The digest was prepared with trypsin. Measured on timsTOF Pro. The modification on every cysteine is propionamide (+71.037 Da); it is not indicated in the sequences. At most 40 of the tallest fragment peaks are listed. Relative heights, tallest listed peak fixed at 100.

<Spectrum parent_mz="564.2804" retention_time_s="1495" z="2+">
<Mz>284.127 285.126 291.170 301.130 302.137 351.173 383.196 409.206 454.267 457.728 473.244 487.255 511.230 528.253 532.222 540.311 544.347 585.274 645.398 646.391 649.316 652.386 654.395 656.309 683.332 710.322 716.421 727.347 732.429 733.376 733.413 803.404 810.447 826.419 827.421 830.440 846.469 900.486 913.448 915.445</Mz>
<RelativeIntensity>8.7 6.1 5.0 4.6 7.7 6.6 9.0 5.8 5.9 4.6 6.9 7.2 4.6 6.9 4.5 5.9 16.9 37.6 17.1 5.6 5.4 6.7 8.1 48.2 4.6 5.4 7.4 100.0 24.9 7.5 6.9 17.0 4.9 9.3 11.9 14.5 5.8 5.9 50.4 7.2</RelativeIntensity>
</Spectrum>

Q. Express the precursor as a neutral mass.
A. That works out to 1126.546 Da: (m/z − 1.00728) × 2.

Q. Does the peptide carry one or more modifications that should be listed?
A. None to report.

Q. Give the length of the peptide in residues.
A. Number of residues: 11.

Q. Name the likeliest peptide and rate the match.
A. DVSVAAGHTDR
Assignment confidence: near certain, 99%
Alternatives: none close

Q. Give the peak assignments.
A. 284.127 is b3-18; 302.137 is b3; 383.196 is b4-18; 511.230 is y4-17; 528.253 is y4; 585.274 is y5; 656.309 is y6; 710.322 is y7-17; 727.347 is y7; 826.419 is y8; 913.448 is y9